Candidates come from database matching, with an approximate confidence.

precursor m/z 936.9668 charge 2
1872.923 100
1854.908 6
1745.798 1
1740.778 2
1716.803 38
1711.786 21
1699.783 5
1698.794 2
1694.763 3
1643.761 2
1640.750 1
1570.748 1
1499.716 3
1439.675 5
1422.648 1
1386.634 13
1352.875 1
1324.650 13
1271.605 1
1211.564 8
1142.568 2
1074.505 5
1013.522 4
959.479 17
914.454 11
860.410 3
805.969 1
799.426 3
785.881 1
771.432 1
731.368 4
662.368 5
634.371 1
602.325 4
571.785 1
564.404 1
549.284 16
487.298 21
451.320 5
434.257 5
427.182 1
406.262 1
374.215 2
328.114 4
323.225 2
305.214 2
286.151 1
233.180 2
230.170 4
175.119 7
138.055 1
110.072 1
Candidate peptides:
* (tmtpro)-EDIHDVEEDLAQR: 99%
Formula: C72[13C]7H126N20[15N]2O30; Calculated mass: 1871.9186 Da; Explained intensity: 72%; From protein: Gamma-adducin-like isoform X1 (LOC103050853, A0A9F2WI48); Location: 98-110; Order taken from the database: none
Matched peaks: 110.07 [imm H], 175.12 [y1], 286.15 [y2-NH3], 305.21 [tag ion], 374.22 [y3], 406.26 [a1], 434.26 [b1], 487.30 [y4], 549.28 [b2], 571.79 [b7^2], 602.33 [y5], 634.37 [a3], 662.37 [b3], 731.37 [y6], 771.43 [a4], 785.88 [b11^2], 799.43 [b4], 860.41 [y7], 914.45 [b5], 959.48 [y8], 1013.52 [b6], 1074.51 [y9], 1142.57 [b7], 1211.56 [y10], 1271.61 [b8], 1324.65 [y11], 1386.63 [b9], 1422.65 [y12-NH3], 1439.68 [y12], 1499.72 [b10], 1570.75 [b11], 1872.92 [parent]

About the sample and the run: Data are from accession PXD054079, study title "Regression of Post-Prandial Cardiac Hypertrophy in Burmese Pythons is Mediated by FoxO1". Organism of origin: Python bivittatus. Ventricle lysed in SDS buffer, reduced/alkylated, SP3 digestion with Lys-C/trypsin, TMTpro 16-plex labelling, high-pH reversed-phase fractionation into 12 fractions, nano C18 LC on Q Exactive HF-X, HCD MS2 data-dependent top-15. Proteins were digested with trypsin. Tandem mass spectra were obtained on Q Exactive HF-X. Note that fragments of known charge are reported as if singly charged.